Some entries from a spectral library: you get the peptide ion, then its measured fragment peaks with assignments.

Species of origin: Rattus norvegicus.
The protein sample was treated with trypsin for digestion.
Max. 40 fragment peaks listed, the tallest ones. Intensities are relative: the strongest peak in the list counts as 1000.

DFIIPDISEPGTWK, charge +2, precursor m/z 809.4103
263.102[1000] "b2"
235.107[597] "a2"
588.312[470] "y5"
120.081[321] "Imm-F"
376.185[256] "b3"
213.086[232] "internal PD"
110.071[224]
257.080[204]
1129.548[193] "y10"
201.123[157] "internal IS"
147.112[152] "y1"
136.075[149]
129.102[120] "y1-H2O"
333.191[89] "y2"
130.086[88] "y1-NH3"
256.128[85] "internal PGT"
159.091[83] "Imm-W"
326.170[83] "internal IPD"
127.086[72] "internal PG-CO"
804.386[64] "y7"
570.300[61] "y5-H2O"
414.211[58]
917.463[57] "y8"
343.233[57]
199.180[56]
102.055[53] "Imm-E"
252.108[50]
212.103[50]
155.081[50] "internal PG"
341.217[48]
185.092[33] "internal PD-CO"
133.043[33]
Confidence: 99%